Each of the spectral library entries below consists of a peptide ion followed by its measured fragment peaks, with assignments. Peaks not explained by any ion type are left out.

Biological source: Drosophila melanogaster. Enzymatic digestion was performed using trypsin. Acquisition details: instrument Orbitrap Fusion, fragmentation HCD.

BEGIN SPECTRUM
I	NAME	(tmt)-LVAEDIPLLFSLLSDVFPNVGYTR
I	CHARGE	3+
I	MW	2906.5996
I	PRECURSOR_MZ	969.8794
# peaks
peak 120.081 I=23 (imm. F)
peak 136.075 I=14 (imm. Y)
peak 173.128 I=4 (internal SL-CO)
peak 175.119 I=10 (y1)
peak 183.149 I=15 (internal IP-CO)
peak 201.123 I=5 (internal SL)
peak 211.144 I=21 (internal IP)
peak 212.103 I=11 (internal PN)
peak 229.118 I=4 (internal DI)
peak 230.170 I=12 (tag ion)
peak 311.171 I=4 (internal PNV)
peak 324.228 I=13 (internal IPL)
peak 330.181 I=13 (internal LFS-H2O)
peak 343.254 I=6 (b1)
peak 348.191 I=4 (internal LFS)
peak 442.322 I=6 (b2)
peak 496.249 I=9 (y4)
peak 513.360 I=3 (b3)
peak 642.402 I=4 (b4)
peak 757.429 I=77 (b5)
peak 789.389 I=8 (y7-NH3)
peak 806.414 I=32 (y7)
peak 842.519 I=6 (a6)
peak 852.504 I=3 (b6-H2O)
peak 870.512 I=100 (b6)
peak 953.481 I=26 (y8)
peak 967.570 I=5 (b7)
peak 1052.551 I=20 (y9)
peak 1080.649 I=30 (b8)
peak 1167.580 I=11 (y10)
peak 1193.732 I=7 (b9)
peak 1254.606 I=23 (y11)
peak 1367.692 I=10 (y12)
END SPECTRUM
Probability correct: 0.90

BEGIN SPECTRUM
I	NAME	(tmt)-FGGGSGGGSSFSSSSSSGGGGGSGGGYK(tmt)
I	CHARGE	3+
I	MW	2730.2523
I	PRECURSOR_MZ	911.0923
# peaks
peak 120.081 I=100 (imm. F)
peak 157.061 I=23 (internal SS-H2O)
peak 175.071 I=23 (internal SS)
peak 207.113 I=12 (internal SF-CO)
peak 230.170 I=49 (tag ion)
peak 235.108 I=15 (internal SF)
peak 376.275 I=82 (y1)
peak 377.238 I=14 (b1)
peak 539.339 I=28 (y2)
peak 548.302 I=11 (b4)
peak 596.359 I=46 (y3)
peak 607.340 I=9 (a5)
peak 635.336 I=21 (b5)
peak 653.381 I=42 (y4)
peak 692.355 I=22 (b6)
peak 710.402 I=81 (y5)
peak 749.377 I=32 (b7)
peak 797.434 I=48 (y6)
peak 806.398 I=49 (b8)
peak 854.456 I=38 (y7)
peak 865.438 I=30 (a9)
peak 875.421 I=20 (b9-H2O)
peak 893.428 I=61 (b9)
peak 952.468 I=28 (a10)
peak 962.451 I=58 (b10-H2O)
peak 968.496 I=34 (y9)
peak 980.463 I=81 (b10)
peak 1025.520 I=37 (y10)
peak 1064.536 I=9 (y11-H2O)
peak 1082.542 I=55 (y11)
peak 1099.534 I=34 (a11)
peak 1109.523 I=13 (b11-H2O)
peak 1127.531 I=30 (b11)
peak 1169.574 I=26 (y12)
peak 1186.568 I=11 (a12)
peak 1214.558 I=34 (b12)
peak 1256.606 I=20 (y13)
peak 1273.600 I=11 (a13)
peak 1301.592 I=21 (b13)
peak 1343.640 I=11 (y14)
peak 1360.627 I=11 (a14)
peak 1388.630 I=12 (b14)
END SPECTRUM
Probability correct: 0.99

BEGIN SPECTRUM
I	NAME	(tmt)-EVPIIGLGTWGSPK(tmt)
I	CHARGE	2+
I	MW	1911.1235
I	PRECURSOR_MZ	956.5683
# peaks
peak 159.092 I=8 (imm. W)
peak 183.149 I=13 (internal PI-CO)
peak 211.144 I=14 (internal PI)
peak 230.170 I=85 (tag ion)
peak 331.218 I=34 (a1)
peak 359.212 I=100 (b1)
peak 376.276 I=21 (y1)
peak 381.249 I=7 (internal PIIG)
peak 430.285 I=32 (a2)
peak 458.280 I=83 (b2)
peak 473.328 I=66 (y2)
peak 555.333 I=24 (b3)
peak 560.360 I=9 (y3)
peak 617.382 I=23 (y4)
peak 640.421 I=10 (a4)
peak 668.418 I=18 (b4)
peak 781.502 I=6 (b5)
peak 803.461 I=15 (y5)
peak 838.524 I=14 (b6)
peak 904.509 I=6 (y6)
peak 951.610 I=6 (b7)
peak 1131.635 I=17 (y9)
peak 1132.635 I=20 (y9 isotope)
peak 1454.851 I=8 (y12)
END SPECTRUM
Probability correct: 0.99

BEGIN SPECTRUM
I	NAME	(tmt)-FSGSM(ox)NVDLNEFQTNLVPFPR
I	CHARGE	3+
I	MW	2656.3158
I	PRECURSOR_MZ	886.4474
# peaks
peak 120.081 I=23 (imm. F)
peak 175.119 I=12 (y1)
peak 216.098 I=10 (internal TN)
peak 217.133 I=6 (internal PF-CO)
peak 226.082 I=6 (internal NE-H2O)
peak 228.134 I=8 (internal LN)
peak 230.169 I=13 (tag ion)
peak 244.092 I=14 (internal NE)
peak 245.128 I=7 (internal PF)
peak 255.145 I=39 (y2-NH3)
peak 272.171 I=25 (y2)
peak 276.134 I=7 (internal FQ)
peak 329.182 I=7 (internal TNL)
peak 377.238 I=9 (b1)
peak 402.213 I=4 (y3-NH3)
peak 464.270 I=6 (b2)
peak 499.265 I=9 (y4-NH3)
peak 516.292 I=100 (y4)
peak 521.292 I=12 (b3)
peak 580.329 I=6 (a4)
peak 590.313 I=13 (b4-H2O)
peak 608.323 I=23 (b4)
peak 615.360 I=25 (y5)
peak 691.359 I=7 (b5-CH4SO)
peak 728.444 I=8 (y6)
peak 755.359 I=21 (b5)
peak 805.403 I=17 (b6-CH4SO)
peak 842.486 I=11 (y7)
peak 869.402 I=26 (b6)
peak 904.472 I=7 (b7-CH4SO)
peak 940.475 I=5 (a7)
peak 943.534 I=20 (y8)
peak 968.469 I=12 (b7)
peak 1019.499 I=25 (b8-CH4SO)
peak 1054.569 I=5 (y9-NH3)
peak 1071.592 I=13 (y9)
peak 1083.496 I=24 (b8)
peak 1132.583 I=5 (b9-CH4SO)
peak 1196.580 I=6 (b9)
peak 1218.661 I=13 (y10)
peak 1246.628 I=5 (b10-CH4SO)
peak 1347.702 I=5 (y11)
peak 1348.702 I=6 (y11 isotope)
peak 1375.669 I=5 (b11-CH4SO)
peak 1376.671 I=5 (b11-CH4SO isotope)
peak 1461.746 I=5 (y12)
peak 1462.749 I=7 (y12 isotope)
END SPECTRUM
Probability correct: 0.99